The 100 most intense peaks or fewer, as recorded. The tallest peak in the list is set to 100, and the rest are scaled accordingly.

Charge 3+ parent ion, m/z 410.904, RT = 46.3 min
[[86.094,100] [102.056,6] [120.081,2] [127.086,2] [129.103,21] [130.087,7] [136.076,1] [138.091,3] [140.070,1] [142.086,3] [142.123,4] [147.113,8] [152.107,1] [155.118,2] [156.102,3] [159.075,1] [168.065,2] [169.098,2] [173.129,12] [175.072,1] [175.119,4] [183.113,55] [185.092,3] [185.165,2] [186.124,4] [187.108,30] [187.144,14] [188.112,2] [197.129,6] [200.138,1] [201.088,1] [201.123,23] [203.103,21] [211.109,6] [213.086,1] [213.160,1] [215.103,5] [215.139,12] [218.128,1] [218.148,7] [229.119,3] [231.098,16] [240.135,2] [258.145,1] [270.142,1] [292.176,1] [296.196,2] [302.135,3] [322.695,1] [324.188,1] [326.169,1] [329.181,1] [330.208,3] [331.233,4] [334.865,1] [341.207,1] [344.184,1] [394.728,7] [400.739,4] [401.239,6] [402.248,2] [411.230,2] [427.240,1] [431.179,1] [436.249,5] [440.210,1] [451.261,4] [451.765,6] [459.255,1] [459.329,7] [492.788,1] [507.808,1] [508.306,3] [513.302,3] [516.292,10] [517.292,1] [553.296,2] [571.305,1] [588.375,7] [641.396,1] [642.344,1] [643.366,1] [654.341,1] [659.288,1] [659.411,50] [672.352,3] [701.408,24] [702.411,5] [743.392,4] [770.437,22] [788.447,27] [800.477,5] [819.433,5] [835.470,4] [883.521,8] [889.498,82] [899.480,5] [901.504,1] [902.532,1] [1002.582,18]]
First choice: EVITEAEKIAK (99%)
Theoretical neutral mass: 1229.6867 Da | Share of listed intensity explained: 65% | Backbone bonds with an ion: 9 of 10 | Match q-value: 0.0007 | Observed mass: 1229.690 Da | Stretches of unproven order: E1-V2
Fragment annotation:
| m/z | ion |
|---|---|
| 147.113 | y1 |
| 218.148 | y2 |
| 331.233 | y3 |
| 459.329 | y4 |
| 588.375 | y5 |
| 659.411 | y6 |
| 330.208 | y6++ |
| 788.447 | y7 |
| 394.728 | y7++ |
| 889.498 | y8 |
| 1002.582 | y9 |
| 334.865 | y9+++ |
| 229.119 | b2 |
| 129.103 | y1-H2O |
| 130.087 | y1-NH3 |
| 200.138 | y2-H2O |
| 641.396 | y6-H2O |
| 770.437 | y7-H2O |
| 436.249 | y8-H2O++ |
| 492.788 | y9-H2O++ |
| 211.109 | b2-H2O |
| 324.188 | b3-H2O |
| 102.056 | a1 |
| 201.123 | a2 |
| 185.165 | int. VI-CO |
| 187.144 | int. IT-CO |
| 197.129 | int. IT-H2O |
| 201.088 | int. EA |
| 203.103 | int. TE-CO |
| 213.086 | int. TE-H2O |
| 213.160 | int. VI |
| 215.139 | int. IT |
| 231.098 | int. TE |
| 240.135 | int. EK-H2O |
| 258.145 | int. EK |
| 302.135 | int. TEA |
| 326.169 | int. ITE-H2O |
| 329.181 | int. AEK |
| 344.184 | int. ITE |
| 431.179 | int. TEAE |
| 86.094 | immonium L/I |

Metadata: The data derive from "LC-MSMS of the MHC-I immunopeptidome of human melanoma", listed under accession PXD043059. Species sampled: Homo sapiens. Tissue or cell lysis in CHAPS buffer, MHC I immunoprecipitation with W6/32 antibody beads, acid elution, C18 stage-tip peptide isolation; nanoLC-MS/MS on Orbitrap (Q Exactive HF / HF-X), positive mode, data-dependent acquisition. The sample: extract: MHC class I immunoprecipitated peptides. No protease step here; the peptides were measured undigested.